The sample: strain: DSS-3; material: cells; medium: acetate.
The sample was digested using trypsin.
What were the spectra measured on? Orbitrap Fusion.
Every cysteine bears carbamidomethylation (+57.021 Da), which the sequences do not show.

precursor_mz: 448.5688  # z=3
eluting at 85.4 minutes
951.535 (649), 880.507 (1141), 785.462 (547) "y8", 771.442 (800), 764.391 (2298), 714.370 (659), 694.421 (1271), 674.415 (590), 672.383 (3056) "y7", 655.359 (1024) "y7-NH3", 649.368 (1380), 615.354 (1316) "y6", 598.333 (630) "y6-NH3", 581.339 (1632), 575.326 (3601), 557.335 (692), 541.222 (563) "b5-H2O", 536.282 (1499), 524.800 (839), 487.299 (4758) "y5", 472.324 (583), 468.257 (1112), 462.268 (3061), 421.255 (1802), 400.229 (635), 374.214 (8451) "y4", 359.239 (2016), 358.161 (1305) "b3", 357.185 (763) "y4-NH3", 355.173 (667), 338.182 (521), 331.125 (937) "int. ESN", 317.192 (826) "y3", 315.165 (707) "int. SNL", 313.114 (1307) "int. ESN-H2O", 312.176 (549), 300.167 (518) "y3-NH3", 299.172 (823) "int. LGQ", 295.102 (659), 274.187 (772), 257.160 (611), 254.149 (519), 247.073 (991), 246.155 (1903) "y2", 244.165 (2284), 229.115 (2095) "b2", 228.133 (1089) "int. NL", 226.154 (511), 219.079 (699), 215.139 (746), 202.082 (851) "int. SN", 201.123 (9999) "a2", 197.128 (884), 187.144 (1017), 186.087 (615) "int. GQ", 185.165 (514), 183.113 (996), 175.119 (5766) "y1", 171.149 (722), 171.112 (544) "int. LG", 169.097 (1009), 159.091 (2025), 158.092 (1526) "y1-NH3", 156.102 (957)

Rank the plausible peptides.
DIESNLGQLGAAR (confidence 0.99)

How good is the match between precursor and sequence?
The error is +0.4 ppm relative to the theoretical m/z of 448.5686.

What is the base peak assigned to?
m/z 201.123 is due to a2, that is, the first 2 residues (DI), charge 1+, minus CO.